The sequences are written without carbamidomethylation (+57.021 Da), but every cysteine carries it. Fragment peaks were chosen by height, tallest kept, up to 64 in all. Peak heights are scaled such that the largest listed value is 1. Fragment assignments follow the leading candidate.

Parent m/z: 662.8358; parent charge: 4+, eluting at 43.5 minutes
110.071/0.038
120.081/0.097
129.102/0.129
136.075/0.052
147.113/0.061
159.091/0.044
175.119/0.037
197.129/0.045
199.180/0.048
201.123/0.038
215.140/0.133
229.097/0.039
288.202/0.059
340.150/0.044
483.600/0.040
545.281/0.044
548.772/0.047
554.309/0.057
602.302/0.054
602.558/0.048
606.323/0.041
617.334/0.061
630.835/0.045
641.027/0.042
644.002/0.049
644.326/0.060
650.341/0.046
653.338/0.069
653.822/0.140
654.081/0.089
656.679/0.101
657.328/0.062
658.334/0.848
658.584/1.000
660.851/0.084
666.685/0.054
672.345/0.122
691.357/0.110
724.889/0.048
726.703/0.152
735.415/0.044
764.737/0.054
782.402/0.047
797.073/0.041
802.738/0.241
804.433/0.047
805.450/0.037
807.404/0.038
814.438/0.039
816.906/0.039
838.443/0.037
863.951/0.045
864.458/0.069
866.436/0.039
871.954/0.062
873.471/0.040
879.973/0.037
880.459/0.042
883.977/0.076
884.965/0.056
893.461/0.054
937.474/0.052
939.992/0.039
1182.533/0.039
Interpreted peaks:
m/z 110.071: immonium H
m/z 136.075: immonium Y
m/z 175.119: y1
m/z 215.140: a2
m/z 288.202: y2
m/z 340.150: b3-H2O
m/z 483.600: y12+++
m/z 554.309: y4
m/z 602.302: y20++++
m/z 602.558: y20++++ isotope
m/z 617.334: y10++
m/z 653.338: b17+++
m/z 658.334: parent-H2O++++
m/z 658.584: parent-NH3++++
m/z 660.851: y11++
m/z 672.345: y17+++
m/z 691.357: y5
m/z 724.889: y12++
m/z 726.703: y18+++
m/z 782.402: y13++
m/z 802.738: y20+++
m/z 804.433: y6
m/z 1182.533: b10-H2O
Best match: ELDLYHSNLDKSAMNILHHELR
How sure: almost certain, 99%
Next best: -
Mods: none; Elemental formula: C115H182N34O36S; Calculated mass: 2647.3177 Da; Intensity explained: 60%; Measured neutral mass: 2647.314 Da

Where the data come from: Sample conditions: run type: standard. Fragmented using HCD. Source: synthetic peptides.